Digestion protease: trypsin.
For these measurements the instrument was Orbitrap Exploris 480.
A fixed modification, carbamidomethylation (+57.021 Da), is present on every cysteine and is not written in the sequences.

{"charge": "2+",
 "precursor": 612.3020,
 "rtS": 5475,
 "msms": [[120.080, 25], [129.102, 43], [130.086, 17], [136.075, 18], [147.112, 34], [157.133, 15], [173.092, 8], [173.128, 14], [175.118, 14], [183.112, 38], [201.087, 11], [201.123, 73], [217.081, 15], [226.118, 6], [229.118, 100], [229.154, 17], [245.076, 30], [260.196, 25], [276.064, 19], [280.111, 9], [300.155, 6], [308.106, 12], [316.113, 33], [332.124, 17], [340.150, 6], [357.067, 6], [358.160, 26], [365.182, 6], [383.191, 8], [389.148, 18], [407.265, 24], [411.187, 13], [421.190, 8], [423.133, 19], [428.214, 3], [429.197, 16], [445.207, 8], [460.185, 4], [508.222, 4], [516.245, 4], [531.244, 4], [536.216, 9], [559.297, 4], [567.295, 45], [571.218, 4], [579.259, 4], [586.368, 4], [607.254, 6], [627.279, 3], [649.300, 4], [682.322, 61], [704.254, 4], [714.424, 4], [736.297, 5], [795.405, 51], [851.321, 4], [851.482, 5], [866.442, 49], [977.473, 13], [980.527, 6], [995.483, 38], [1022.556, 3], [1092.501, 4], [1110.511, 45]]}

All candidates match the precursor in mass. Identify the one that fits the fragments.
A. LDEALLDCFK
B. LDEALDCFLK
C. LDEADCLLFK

Answer: B
Number of matched b and y ions: 9 for A, 12 for B and 10 for C.

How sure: 99%
Annotated peaks:
m/z 147.112: y1
m/z 260.196: y2
m/z 407.265: y3
m/z 567.295: y4
m/z 682.322: y5
m/z 795.405: y6
m/z 866.442: y7
m/z 995.483: y8
m/z 1110.511: y9
m/z 229.118: b2
m/z 358.160: b3
m/z 429.197: b4
m/z 129.102: y1-H2O
m/z 130.086: y1-NH3
m/z 977.473: y8-H2O
m/z 1092.501: y9-H2O
m/z 340.150: b3-H2O
m/z 411.187: b4-H2O
m/z 201.123: a2
m/z 173.092: internal EA-CO
m/z 201.087: internal EA
m/z 217.081: internal DE-CO
m/z 245.076: internal DE
m/z 276.064: internal DC
m/z 280.111: internal CF-CO
m/z 300.155: internal ALD
m/z 308.106: internal CF
m/z 316.113: internal DEA
m/z 389.148: internal LDC
m/z 421.190: internal CFL
m/z 423.133: internal DCF
m/z 460.185: internal ALDC
m/z 536.216: internal LDCF
m/z 120.080: immonium F